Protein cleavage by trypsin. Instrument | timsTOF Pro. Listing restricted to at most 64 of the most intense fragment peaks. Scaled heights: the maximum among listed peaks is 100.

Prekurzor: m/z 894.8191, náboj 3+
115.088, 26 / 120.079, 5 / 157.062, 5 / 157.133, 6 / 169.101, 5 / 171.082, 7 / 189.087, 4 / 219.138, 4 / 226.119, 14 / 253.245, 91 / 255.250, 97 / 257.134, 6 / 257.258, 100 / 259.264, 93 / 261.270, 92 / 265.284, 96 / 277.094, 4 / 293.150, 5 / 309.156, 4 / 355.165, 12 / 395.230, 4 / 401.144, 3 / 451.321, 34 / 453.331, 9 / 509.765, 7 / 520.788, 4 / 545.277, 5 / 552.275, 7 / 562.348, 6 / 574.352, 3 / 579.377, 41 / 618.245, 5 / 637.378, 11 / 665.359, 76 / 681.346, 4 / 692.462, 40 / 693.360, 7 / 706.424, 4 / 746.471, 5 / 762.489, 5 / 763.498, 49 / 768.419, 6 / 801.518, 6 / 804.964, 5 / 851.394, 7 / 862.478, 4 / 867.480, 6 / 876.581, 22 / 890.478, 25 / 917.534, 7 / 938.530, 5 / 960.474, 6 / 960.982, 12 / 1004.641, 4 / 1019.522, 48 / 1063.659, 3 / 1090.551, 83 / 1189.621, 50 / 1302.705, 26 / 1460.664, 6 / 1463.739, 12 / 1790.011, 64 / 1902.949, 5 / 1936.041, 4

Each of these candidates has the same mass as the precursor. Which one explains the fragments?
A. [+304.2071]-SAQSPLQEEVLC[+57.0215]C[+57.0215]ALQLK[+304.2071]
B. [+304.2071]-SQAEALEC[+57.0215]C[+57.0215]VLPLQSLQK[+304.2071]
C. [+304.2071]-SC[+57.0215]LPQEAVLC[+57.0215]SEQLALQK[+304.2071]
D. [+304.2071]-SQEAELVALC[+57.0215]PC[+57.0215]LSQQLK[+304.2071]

Choice C, [+304.2071]-SC[+57.0215]LPQEAVLC[+57.0215]SEQLALQK[+304.2071].

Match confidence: 0.99
Fragment matches:
y1: 451.321
y2: 579.377
y3: 692.462
y4: 763.498
y5: 876.581
y6: 1004.641
b2: 552.275
b3: 665.359
b5: 890.478
b6: 1019.522
b7: 1090.551
b8: 1189.621
b9: 1302.705
y2-NH3: 562.348
y4-NH3: 746.471
a5: 862.478